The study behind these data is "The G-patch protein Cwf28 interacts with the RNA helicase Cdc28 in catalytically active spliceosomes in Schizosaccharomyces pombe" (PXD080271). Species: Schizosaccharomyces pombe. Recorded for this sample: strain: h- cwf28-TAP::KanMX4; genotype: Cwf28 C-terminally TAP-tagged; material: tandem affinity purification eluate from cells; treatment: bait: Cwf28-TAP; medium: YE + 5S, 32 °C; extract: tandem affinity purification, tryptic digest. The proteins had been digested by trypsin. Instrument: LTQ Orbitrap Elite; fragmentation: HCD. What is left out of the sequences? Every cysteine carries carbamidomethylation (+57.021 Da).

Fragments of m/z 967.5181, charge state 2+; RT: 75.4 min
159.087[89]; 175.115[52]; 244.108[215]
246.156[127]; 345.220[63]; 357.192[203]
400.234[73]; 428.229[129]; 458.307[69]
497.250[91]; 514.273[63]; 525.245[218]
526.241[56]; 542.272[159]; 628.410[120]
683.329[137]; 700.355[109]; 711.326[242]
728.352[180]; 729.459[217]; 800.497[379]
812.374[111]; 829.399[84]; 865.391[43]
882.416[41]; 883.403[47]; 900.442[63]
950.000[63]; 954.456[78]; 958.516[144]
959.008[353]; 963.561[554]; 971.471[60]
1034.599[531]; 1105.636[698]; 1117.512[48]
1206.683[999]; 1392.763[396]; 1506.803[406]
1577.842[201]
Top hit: WGLANWTAAYATGLLVAR
Chance of being right: 0.99
Competing matches: none in contention
Formula: C91H136N24O23
Calculated monoisotopic mass: 1933.0210 Da
Precursor mass error: +0.3 ppm
Matched intensity: 91%
Residues the ladder does not order: W1-G2, G13-L14, L15-V16, A17-R18
Fragment matches:
246.156 y2
458.307 y4
628.410 y6
729.459 y7
800.497 y8
963.561 y9
1034.599 y10
1105.636 y11
1206.683 y12
1392.763 y13
1506.803 y14
1577.842 y15
244.108 b2
357.192 b3
428.229 b4
542.272 b5
728.352 b6
829.399 b7
900.442 b8
971.471 b9
525.245 b5-17
711.326 b6-17
812.374 b7-17
883.403 b8-17
1117.512 b10-17
400.234 a4
514.273 a5
700.355 a6
958.516 prec-18^2+
959.008 prec-17^2+